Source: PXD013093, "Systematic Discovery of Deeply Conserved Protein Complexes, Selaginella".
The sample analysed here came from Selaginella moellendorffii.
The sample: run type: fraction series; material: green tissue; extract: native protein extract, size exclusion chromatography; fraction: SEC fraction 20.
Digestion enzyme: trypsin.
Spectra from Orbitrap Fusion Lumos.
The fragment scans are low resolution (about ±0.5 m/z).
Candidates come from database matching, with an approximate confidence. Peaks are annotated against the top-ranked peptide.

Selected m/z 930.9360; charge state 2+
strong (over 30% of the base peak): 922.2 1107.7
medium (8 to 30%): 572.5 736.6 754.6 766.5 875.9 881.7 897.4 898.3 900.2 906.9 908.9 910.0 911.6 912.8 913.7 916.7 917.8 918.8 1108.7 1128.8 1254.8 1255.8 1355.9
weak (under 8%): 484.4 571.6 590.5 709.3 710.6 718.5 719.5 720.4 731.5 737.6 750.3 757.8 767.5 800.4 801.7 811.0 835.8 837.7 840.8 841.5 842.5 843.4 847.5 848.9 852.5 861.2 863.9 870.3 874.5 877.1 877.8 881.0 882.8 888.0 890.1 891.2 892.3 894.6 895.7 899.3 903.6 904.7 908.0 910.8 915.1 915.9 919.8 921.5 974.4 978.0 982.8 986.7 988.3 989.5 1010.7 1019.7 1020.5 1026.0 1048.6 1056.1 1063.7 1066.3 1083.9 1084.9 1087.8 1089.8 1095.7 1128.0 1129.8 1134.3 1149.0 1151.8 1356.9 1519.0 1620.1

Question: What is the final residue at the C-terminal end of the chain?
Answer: Arginine, written R.

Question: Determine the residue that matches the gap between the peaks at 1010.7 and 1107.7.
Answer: Observed 97.0, residue mass 97.1, matched to proline (P).

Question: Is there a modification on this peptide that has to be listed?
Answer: No, nothing to report.

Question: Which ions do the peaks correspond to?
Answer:
b5-NH3: 590.5
b6-H2O: 736.6
b6: 754.6
y8: 766.5
y8 M+1: 767.5
y9: 881.7
y9 M+1: 882.8
parent-H2O++: 922.2
y10: 1010.7
y11-H2O: 1089.8
b9: 1095.7
y11: 1107.7
y11 M+1: 1108.7
y12: 1254.8
y12 M+1: 1255.8
y13: 1355.9
y14: 1519.0

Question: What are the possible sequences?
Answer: QLTYTFPEDSTTSSGAR (secure)

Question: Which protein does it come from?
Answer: E1 ubiquitin-activating enzyme (SELMODRAFT_161306, D8T5S9), residues 729 to 745 (shared; other genes: 1).

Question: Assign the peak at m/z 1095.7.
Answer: For m/z 1095.7, the assignment is b9: the first 9 residues (QLTYTFPED), charge 1+.

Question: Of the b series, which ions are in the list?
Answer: b6 and b9.